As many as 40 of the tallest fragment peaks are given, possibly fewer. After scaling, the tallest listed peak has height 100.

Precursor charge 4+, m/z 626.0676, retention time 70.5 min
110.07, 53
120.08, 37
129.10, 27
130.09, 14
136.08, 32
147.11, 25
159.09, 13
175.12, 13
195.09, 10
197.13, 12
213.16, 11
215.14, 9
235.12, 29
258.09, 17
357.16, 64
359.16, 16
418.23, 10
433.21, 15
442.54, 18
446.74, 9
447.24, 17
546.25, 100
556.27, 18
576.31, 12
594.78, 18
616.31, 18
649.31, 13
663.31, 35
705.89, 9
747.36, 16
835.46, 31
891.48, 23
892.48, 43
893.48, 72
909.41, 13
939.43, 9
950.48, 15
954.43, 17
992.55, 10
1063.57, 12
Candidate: HGETFTFRDPHLLDPTVEYVK, 0.90
Intensity explained: 54%
From protein: Breast cancer anti-estrogen resistance protein 3 (BCAR3, O75815)
Protein positions: 99-119
Peak assignments:
m/z 110.07: Imm-H
m/z 120.08: Imm-F
m/z 129.10: y1-H2O
m/z 130.09: y1-NH3
m/z 136.08: Imm-Y
m/z 147.11: y1
m/z 195.09: b2
m/z 235.12: int(PH)
m/z 418.23: y7++
m/z 442.54: b11+++
m/z 546.25: b9++
m/z 556.27: b14+++
m/z 576.31: int(PHLLD)
m/z 594.78: b10++
m/z 663.31: b11++
m/z 705.89: y12++
m/z 835.46: y7
m/z 950.48: y8
m/z 1063.57: y9

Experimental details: The sample was obtained from Homo sapiens. Recorded for this sample: material: bladder tissue; method: LC-MS/MS, Q Exactive HF. The digest was prepared with trypsin. Frag. method: HCD.